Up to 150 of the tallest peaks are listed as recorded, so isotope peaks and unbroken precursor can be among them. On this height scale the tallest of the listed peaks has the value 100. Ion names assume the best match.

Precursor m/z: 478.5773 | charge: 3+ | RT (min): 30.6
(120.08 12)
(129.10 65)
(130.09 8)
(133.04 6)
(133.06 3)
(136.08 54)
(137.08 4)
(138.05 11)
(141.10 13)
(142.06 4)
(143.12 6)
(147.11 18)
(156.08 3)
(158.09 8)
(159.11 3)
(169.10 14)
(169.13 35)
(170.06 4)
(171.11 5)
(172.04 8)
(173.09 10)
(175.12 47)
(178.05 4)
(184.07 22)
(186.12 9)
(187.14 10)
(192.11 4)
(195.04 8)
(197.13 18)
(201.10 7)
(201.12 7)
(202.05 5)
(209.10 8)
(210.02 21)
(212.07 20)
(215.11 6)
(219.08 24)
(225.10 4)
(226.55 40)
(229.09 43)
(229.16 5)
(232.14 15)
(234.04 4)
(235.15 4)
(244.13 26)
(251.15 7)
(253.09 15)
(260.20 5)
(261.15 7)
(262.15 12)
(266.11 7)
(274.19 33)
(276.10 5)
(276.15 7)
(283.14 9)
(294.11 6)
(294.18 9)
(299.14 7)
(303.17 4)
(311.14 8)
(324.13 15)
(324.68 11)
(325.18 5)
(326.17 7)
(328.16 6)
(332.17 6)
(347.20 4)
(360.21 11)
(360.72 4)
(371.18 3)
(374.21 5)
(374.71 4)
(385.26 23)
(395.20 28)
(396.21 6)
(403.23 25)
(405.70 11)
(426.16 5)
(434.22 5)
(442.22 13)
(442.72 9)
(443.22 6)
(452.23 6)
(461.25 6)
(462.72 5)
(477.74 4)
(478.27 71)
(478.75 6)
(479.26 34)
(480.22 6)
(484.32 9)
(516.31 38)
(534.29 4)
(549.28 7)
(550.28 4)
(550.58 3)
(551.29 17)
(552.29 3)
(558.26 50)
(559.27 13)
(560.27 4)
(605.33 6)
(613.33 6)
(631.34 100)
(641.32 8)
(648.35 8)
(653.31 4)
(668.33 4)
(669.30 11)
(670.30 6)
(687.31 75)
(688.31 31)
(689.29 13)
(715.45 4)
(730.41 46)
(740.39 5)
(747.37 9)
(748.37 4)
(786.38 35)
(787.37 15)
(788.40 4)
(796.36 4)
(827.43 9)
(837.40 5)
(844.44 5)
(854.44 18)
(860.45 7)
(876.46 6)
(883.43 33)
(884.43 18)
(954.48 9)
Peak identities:
175.12,y1 +R
232.14,y2 +G
395.20,y3 +Y
558.26,y4 +Y
687.31,y5 +E
786.38,y6 +V
883.43,y7 +P
442.22,y7 2+
954.48,y8 +A
551.29,b5
276.15,b5 2+
648.35,b6 +P
324.68,b6 2+
374.21,b7 2+ +V
876.46,b8 +E
158.09,y1-NH3
215.11,y2-NH3
669.30,y5-H2O
326.17,b3-NH3
324.13,int DHA
452.23,int KDHA
136.08,imm. Y
137.08,imm. Y iso1
396.21,y3 iso1
442.72,y7 2+ iso1
443.22,y7 2+ iso2
552.29,b5 iso1
559.27,y4 iso1
670.30,y5-H2O iso1
688.31,y5 iso1
884.43,y7 iso1
Likeliest peptide: VKDHAPVEYYGR - confident, 98%
Modified residues: none; Theoretical neutral mass: 1432.7099 Da; Precursor error: +0.1 ppm; Bonds covered: 8 of 11; Protein match: 2-oxoacid:ferredoxin oxidoreductase, alpha subunit (Ferpe_0349, H9UAE7); Location: 321-332; Organism: Fervidobacterium pennivorans; Observed mass: 1432.710 Da; Cleavage: one end was not made by the enzyme

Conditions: The biological material was derived from Fervidobacterium pennivorans DSM 9078. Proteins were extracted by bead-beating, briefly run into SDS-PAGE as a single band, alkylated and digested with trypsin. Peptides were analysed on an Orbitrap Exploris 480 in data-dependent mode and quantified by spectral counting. Sample conditions: strain: DSM 9078; genome: CP003260. Proteolytic enzyme: trypsin. The experiment used Orbitrap Exploris 480 as its mass spectrometer.